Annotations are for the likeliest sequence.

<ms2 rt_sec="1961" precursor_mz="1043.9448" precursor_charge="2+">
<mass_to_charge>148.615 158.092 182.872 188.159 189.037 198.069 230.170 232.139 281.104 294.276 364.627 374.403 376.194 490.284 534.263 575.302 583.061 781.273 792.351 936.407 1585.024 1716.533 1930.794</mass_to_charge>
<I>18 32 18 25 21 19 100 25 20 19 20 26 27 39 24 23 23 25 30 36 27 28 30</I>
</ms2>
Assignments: 232.139 [y2 +GR], 376.194 [y4 +GS], 534.263 [y6 +GT], 575.302 [b5], 792.351 [b7 +GC[+57.0215]], 936.407 [b9 +SG], 158.092 [y1-NH3], 230.170 [tag ion]
Match: [+229.1629]-SGGSGGC[+57.0215]SGAGGASNC[+57.0215]GTGSGR
Posterior probability: 90%
Modifications: a TMT 6/10/11-plex tag on the N-terminus, carbamidomethylation on C7 and carbamidomethylation on C16
Molecular formula: C73[13C]4H128N29[15N]O34S2
Calculated monoisotopic mass: 2085.8755 Da
Error: -0.2 ppm
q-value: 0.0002
Source protein: Signal peptidase complex subunit 2 (SPCS2, Q15005)
Species: Homo sapiens
Measured neutral mass: 2085.875 Da

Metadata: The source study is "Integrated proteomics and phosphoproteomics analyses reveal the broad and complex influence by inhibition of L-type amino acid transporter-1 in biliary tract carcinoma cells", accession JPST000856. Organism(s): Homo sapiens. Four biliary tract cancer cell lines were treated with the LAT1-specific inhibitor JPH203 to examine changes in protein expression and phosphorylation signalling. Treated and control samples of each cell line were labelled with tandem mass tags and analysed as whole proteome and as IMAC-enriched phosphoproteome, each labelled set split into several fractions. Protease for the digest: trypsin. Instrument | Q Exactive.